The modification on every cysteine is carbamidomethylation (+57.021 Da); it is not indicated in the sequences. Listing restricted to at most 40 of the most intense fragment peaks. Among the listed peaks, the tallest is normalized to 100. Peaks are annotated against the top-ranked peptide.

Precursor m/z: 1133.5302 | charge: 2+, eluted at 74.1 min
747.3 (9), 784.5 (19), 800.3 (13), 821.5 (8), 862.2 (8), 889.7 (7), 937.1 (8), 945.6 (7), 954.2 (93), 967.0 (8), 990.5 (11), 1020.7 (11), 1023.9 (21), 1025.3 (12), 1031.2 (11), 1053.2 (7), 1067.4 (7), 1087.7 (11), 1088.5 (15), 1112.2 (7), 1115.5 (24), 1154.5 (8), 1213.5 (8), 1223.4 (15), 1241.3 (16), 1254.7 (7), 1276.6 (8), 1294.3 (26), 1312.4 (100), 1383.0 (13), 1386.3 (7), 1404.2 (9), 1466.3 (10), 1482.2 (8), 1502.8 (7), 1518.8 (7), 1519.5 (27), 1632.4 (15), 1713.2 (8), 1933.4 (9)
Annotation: 954.2 -> y9 | 1053.2 -> y10 +V | 1154.5 -> y11 +T | 1241.3 -> y12 +S | 1404.2 -> y13 +Y | 1519.5 -> y14 +D | 1632.4 -> y15 +I | 747.3 -> b7 | 862.2 -> b8 +D | 1025.3 -> b9 +Y | 1112.2 -> b10 +S | 1213.5 -> b11 +T | 1312.4 -> b12 +V | 1933.4 -> b18 | 937.1 -> y9-17 | 1223.4 -> y12-18 | 1386.3 -> y13-18 | 1294.3 -> b12-18
Best match: YSNIGVIDYSTVGETNGYLSN 90%
Elemental formula: C99H148N24O37 | Error: +0.9 ppm | Cleavages seen: 8 of 20 | Organism: Nephila pilipes | Neutral mass: 2265.046 Da | Specificity: one end was not made by the enzyme | Order taken from the database: Y1-V6, G13-Y18, L19-N21

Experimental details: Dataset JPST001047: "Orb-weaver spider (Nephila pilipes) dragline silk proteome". Species of origin: Nephila pilipes. Conditions of this sample: material: dragline silk. Cleaved with trypsin. Run on LTQ Orbitrap. Low-resolution MS/MS; allow 0.5 m/z on fragment masses.